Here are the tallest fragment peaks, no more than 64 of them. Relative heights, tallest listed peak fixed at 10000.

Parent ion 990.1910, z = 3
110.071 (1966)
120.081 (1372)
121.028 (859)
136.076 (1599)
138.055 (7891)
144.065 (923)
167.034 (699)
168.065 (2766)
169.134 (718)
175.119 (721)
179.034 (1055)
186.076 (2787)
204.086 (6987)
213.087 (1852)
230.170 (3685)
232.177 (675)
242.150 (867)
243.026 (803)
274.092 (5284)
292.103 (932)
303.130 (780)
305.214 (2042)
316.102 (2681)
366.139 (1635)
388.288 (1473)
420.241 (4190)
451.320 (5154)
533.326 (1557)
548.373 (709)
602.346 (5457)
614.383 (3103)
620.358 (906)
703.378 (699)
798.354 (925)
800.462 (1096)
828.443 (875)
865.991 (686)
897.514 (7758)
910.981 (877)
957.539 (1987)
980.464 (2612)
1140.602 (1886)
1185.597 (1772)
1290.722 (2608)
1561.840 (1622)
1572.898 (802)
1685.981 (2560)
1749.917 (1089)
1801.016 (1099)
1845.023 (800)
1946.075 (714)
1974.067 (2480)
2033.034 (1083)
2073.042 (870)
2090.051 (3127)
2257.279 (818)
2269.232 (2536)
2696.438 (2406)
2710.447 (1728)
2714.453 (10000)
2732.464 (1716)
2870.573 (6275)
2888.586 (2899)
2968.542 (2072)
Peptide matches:
1) (tmtpro)-DIS(ph)PEEIDLK(tmtpro)NEPWYK(tmtpro) (confidence 99%)
PTMs: a TMTpro tag on the N-terminus, phosphorylation on S3, a TMTpro tag on K10 and a TMTpro tag on K16 | Chemical formula: C114[13C]21H210N23[15N]6O42P | Calculated monoisotopic mass: 2967.5452 Da | Precursor mass error: +2.0 ppm | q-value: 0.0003 | Source protein: Sorbin and SH3 domain containing 1 (Sorbs1, A0ABK0LDC1) | Position in protein: 383-398 | Stretches of unproven order: P4-I7, N11-E12
Peak identities:
110.071 (1966) <none>
120.081 (1372) <none>
121.028 (859) <none>
136.076 (1599) <immonium Y>
138.055 (7891) <none>
144.065 (923) <none>
167.034 (699) <none>
168.065 (2766) <none>
169.134 (718) <none>
175.119 (721) <none>
179.034 (1055) <none>
186.076 (2787) <none>
204.086 (6987) <none>
213.087 (1852) <none>
230.170 (3685) <none>
232.177 (675) <none>
242.150 (867) <none>
243.026 (803) <none>
274.092 (5284) <none>
292.103 (932) <none>
303.130 (780) <none>
305.214 (2042) <whole tag>
316.102 (2681) <none>
366.139 (1635) <none>
388.288 (1473) <none>
420.241 (4190) <b1>
451.320 (5154) <y1>
533.326 (1557) <b2>
548.373 (709) <none>
602.346 (5457) <b3-98>
614.383 (3103) <y2>
620.358 (906) <none>
703.378 (699) <none>
798.354 (925) <none>
800.462 (1096) <y3>
828.443 (875) <b5-98>
865.991 (686) <b10-98^2>
897.514 (7758) <y4>
910.981 (877) <none>
957.539 (1987) <none>
980.464 (2612) <none>
1140.602 (1886) <y6>
1185.597 (1772) <b8-98>
1290.722 (2608) <none>
1561.840 (1622) <none>
1572.898 (802) <y7>
1685.981 (2560) <y8>
1749.917 (1089) <none>
1801.016 (1099) <y9>
1845.023 (800) <b11-98>
1946.075 (714) <none>
1974.067 (2480) <b12-98>
2033.034 (1083) <none>
2073.042 (870) <none>
2090.051 (3127) <none>
2257.279 (818) <none>
2269.232 (2536) <y13>
2696.438 (2406) <none>
2710.447 (1728) <none>
2714.453 (10000) <none>
2732.464 (1716) <none>
2870.573 (6275) <none>
2888.586 (2899) <none>
2968.542 (2072) <p>

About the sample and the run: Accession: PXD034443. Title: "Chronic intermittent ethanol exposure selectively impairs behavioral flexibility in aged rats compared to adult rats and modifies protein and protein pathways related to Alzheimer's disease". Sample organism: Rattus norvegicus. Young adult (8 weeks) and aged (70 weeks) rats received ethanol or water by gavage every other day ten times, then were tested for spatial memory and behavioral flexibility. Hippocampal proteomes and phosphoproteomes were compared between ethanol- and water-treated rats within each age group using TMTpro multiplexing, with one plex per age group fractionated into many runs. Recorded for this sample: material: hippocampus; time: young adult (8 weeks old at start); extract: phosphopeptide enrichment; tmt mix: ethanol gavage and water gavage rats; fraction: 3. Peptides were produced with trypsin as the protease. The spectra were recorded on Q Exactive HF.